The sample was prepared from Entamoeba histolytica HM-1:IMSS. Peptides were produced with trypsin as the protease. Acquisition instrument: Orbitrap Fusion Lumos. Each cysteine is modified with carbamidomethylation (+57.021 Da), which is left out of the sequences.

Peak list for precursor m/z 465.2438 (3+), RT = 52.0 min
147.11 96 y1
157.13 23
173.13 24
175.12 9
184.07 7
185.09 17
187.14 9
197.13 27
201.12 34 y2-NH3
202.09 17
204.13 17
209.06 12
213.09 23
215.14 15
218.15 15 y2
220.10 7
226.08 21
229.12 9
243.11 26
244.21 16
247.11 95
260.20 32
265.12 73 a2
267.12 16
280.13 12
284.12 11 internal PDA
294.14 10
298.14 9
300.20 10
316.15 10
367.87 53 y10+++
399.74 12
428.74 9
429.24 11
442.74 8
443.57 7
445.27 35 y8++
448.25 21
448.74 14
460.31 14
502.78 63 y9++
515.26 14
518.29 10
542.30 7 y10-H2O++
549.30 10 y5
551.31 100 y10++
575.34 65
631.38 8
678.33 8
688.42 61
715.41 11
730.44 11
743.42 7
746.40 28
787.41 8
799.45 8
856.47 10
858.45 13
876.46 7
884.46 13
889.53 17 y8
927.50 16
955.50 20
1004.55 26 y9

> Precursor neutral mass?
First m/z − 1.00728, then × 3: 1392.710 Da.

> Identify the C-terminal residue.
Lysine, K.

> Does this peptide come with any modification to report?
The answer is no.

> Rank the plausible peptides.
EYPDALRPSFAK
Estimated probability: 99%
Other contenders: none found